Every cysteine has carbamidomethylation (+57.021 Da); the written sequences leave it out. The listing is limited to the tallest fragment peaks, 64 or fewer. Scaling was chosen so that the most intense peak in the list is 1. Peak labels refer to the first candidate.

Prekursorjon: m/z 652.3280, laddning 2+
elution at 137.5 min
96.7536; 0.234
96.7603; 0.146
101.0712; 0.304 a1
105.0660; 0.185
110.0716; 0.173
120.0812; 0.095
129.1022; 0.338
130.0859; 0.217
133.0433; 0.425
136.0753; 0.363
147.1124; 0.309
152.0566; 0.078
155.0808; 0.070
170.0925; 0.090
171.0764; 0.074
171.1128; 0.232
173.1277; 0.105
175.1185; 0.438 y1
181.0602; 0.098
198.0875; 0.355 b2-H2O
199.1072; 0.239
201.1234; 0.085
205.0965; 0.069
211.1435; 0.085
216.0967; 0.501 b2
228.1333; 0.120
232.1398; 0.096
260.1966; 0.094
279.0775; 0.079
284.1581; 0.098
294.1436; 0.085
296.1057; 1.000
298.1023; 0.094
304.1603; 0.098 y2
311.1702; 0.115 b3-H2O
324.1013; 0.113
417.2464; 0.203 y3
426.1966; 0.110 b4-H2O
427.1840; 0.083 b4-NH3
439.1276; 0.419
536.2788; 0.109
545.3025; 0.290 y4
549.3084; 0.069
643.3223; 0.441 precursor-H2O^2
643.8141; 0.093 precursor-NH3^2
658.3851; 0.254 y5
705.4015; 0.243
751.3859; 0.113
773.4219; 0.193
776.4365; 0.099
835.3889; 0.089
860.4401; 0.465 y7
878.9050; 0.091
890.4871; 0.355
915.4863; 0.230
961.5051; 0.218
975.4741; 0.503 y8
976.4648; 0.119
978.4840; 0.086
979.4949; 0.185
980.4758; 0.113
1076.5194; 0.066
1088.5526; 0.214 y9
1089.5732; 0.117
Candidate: QSIDSDIQLER
Chance of being right: 99%
Molecular formula: C53H90N16O22
Calculated mass: 1302.6416 Da
Matched intensity: 35%
Cleavages seen: 8 of 10
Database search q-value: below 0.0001
Observed mass: 1302.641 Da

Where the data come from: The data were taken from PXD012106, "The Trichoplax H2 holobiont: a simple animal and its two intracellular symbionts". Biological source: Trichoplax sp. H2. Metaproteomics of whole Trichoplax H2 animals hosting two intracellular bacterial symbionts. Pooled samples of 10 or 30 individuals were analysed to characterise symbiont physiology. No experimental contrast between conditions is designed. Sample conditions: material: whole animals. Proteolysis was carried out with trypsin. Spectra from Q Exactive, fragmentation method HCD.